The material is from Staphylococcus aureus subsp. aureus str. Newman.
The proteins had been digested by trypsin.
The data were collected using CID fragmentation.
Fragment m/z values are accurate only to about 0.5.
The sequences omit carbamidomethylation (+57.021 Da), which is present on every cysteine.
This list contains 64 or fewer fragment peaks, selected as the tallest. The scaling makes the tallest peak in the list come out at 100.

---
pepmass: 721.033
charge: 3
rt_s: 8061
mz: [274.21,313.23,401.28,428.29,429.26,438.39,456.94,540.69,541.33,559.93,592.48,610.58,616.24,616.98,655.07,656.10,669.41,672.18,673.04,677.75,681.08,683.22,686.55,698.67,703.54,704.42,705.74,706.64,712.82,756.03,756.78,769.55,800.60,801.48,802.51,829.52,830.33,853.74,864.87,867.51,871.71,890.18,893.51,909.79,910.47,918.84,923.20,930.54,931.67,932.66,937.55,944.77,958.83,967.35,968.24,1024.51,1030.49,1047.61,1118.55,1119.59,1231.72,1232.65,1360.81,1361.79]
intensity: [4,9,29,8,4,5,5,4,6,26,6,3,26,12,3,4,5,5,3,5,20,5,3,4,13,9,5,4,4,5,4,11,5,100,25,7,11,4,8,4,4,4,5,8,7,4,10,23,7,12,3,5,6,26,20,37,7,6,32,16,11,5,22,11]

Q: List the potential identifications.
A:
#1 LPNLPYAYDALEPYIDQR(+10.01), 99%

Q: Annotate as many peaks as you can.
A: 313.23 y2 | 401.28 y6++ | 428.29 y3 | 438.39 b4 | 541.33 y4 | 559.93 b10++ | 616.24 b11++ | 681.08 b12++ | 704.42 y5 | 769.55 b7 | 801.48 y6 | 802.51 y6 isotope | 867.51 b15++ | 930.54 y7 | 931.67 y7 isotope | 932.66 b8 | 1024.51 y17++ | 1047.61 b9 | 1118.55 b10 | 1119.59 b10 isotope | 1231.72 b11 | 1232.65 b11 isotope | 1360.81 b12 | 1361.79 b12 isotope

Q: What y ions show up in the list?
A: y2, y3, y4, y5, y6, y7 and y17.

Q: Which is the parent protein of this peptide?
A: Superoxide dismutase [Mn/Fe] 2 (sodM, P66830), residues 5 to 22.

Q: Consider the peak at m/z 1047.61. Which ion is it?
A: m/z 1047.61 represents b9, namely the first 9 residues (LPNLPYAYD), charge 1+.

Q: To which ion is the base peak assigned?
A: m/z 801.48 = y6; the last 6 residues (PYIDQR), charge 1+.